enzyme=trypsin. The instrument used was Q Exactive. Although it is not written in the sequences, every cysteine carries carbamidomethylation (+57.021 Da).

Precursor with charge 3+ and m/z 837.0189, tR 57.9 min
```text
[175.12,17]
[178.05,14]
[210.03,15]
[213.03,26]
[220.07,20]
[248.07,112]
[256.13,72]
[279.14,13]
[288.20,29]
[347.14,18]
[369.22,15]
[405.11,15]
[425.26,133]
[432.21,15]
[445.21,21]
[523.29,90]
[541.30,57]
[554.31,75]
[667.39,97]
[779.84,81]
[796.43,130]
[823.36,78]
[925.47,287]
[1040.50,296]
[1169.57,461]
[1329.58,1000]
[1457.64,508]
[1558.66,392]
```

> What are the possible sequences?
  SCVGETTESTQCEDEELEHLR - 0.99

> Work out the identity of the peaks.
175.12 (y1); 220.07 (a2); 248.07 (b2); 288.20 (y2); 347.14 (b3); 405.11 (internal CED); 425.26 (y3); 554.31 (y4); 667.39 (y5); 779.84 (y12 2+); 796.43 (y6); 823.36 (y13 2+); 925.47 (y7); 1040.50 (y8); 1329.58 (y10); 1457.64 (y11)